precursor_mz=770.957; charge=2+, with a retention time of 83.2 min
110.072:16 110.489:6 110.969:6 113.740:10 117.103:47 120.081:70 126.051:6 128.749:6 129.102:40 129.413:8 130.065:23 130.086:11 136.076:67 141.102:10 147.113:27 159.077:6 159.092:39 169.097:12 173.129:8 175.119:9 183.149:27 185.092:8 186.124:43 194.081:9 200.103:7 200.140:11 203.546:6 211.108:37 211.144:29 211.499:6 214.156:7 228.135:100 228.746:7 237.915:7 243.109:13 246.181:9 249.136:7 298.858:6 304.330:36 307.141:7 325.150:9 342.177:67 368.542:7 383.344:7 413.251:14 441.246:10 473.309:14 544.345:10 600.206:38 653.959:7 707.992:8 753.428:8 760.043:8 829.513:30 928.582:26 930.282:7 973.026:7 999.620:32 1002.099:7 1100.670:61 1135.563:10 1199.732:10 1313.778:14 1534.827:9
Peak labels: b2+ = 228.135; b3+ = 342.177; y11+ = 1100.670; y1-H2O+ = 129.102; b2-NH3+ = 211.108; y10+ = 999.620; y8+ = 829.513; y1+ = 147.113; y9+ = 928.582; y13+ = 1313.778; a4+ = 413.251; y4+ = 473.309; a2+ = 200.140; y1-NH3+ = 130.086; b4+ = 441.246; y5+ = 544.345; y12+ = 1199.732; b3-NH3+ = 325.150; y2+ = 246.181
Proposed peptide: VQNVTAVTAIANIVK
Assignment confidence: 99%
Could also be: n/a
Calculated mass: 1539.8984 Da
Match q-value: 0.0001

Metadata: Digestion of the proteins employed trypsin. The mass spectrometer was Q Exactive.